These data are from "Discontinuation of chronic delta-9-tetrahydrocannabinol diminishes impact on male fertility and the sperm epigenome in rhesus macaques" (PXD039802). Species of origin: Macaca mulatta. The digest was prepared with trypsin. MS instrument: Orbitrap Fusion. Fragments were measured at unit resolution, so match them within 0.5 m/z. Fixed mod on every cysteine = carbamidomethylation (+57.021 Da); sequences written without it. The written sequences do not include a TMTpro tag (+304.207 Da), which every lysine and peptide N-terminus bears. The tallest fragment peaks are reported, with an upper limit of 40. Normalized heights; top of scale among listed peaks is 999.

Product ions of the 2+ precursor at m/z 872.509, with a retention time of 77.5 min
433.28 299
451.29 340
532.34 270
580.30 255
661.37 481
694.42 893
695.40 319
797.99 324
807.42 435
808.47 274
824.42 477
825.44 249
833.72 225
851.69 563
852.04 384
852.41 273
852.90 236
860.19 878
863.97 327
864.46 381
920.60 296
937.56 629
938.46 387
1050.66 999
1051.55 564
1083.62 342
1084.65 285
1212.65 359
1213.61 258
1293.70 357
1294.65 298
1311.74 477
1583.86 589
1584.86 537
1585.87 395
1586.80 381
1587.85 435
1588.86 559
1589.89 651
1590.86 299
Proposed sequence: QVEYLINEK, very strong
PTMs: only the fixed ones
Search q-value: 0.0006
Fragment annotation:
433.28 299 b1
451.29 340 y1
532.34 270 b2
580.30 255 y2
661.37 481 b3
694.42 893 y3
695.40 319 y3 iso1
797.99 324 unknown
807.42 435 y4
808.47 274 y4 iso1
824.42 477 b4
825.44 249 b4 iso1
833.72 225 unknown
851.69 563 unknown
852.04 384 unknown
852.41 273 unknown
852.90 236 unknown
860.19 878 unknown
863.97 327 precursor-H2O²⁺
864.46 381 precursor-NH3²⁺
920.60 296 y5
937.56 629 b5
938.46 387 b5 iso1
1050.66 999 b6
1051.55 564 b6 iso1
1083.62 342 y6
1084.65 285 y6 iso1
1212.65 359 y7
1213.61 258 y7 iso1
1293.70 357 b8
1294.65 298 b8 iso1
1311.74 477 y8
1583.86 589 unknown
1584.86 537 unknown
1585.87 395 unknown
1586.80 381 unknown
1587.85 435 unknown
1588.86 559 unknown
1589.89 651 unknown
1590.86 299 unknown